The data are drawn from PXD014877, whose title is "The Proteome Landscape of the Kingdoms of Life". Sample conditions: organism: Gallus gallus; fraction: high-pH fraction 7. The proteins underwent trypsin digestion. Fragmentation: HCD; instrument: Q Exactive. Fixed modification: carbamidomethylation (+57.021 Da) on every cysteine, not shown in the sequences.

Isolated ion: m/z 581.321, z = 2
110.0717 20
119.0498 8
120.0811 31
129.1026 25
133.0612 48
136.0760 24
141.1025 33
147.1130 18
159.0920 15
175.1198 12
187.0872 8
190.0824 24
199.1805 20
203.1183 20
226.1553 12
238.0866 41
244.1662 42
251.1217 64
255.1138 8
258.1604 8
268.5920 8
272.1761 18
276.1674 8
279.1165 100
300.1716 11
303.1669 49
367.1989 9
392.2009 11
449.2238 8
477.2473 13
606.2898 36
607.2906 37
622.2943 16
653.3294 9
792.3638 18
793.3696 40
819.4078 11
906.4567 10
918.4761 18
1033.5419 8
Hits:
- KPDMALYVPK - fair
Marked peaks: 129.1026 = y1-H2O, 136.0760 = Imm-Y, 147.1130 = y1, 226.1553 = b2, 244.1662 = y2, 819.4078 = b7, 918.4761 = b8, 1033.5419 = y9